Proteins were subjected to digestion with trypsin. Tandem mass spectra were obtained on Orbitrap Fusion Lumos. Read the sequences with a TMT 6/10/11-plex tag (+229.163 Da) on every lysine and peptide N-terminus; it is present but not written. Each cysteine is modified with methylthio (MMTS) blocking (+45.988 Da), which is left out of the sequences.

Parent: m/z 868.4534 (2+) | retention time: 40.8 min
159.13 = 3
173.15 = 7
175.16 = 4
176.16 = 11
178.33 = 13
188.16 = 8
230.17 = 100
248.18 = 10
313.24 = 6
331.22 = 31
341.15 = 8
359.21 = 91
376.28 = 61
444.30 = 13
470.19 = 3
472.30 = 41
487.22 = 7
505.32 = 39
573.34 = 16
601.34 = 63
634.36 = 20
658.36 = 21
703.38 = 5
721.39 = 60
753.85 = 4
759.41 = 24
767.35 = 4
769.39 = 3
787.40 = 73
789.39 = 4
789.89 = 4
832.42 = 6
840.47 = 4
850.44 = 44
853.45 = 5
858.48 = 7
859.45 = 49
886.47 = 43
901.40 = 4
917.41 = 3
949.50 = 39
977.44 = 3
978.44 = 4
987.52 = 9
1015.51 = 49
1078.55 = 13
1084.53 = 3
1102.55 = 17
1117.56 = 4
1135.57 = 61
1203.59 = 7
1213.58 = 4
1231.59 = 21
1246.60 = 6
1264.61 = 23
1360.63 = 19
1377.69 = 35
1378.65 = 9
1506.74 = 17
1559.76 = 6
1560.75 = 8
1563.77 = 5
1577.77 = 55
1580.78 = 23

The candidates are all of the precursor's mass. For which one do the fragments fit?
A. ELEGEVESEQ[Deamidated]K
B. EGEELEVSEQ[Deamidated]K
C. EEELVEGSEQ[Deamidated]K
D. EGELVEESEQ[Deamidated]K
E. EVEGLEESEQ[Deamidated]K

Answer: A, ELEGEVESEQ[Deamidated]K. b and y ions matched to peaks: 20 for A, 12 for B, 10 for C, 14 for D and 12 for E.

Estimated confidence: confident
Annotation:
mz,ion
230.17,cleaved tag
331.22,a1
359.21,b1
376.28,y1
444.30,a2
472.30,b2
505.32,y2
573.34,a3
601.34,b3
634.36,y3
658.36,b4
703.38,y4-H2O
721.39,y4
759.41,a5
769.39,b5-H2O
787.40,b5
832.42,y5-H2O
850.44,y5
858.48,a6
859.45,p-H2O(2+)
886.47,b6
949.50,y6
987.52,a7
1015.51,b7
1078.55,y7
1084.53,b8-H2O
1102.55,b8
1117.56,y8-H2O
1135.57,y8
1203.59,a9
1213.58,b9-H2O
1231.59,b9
1246.60,y9-H2O
1264.61,y9
1360.63,b10
1377.69,y10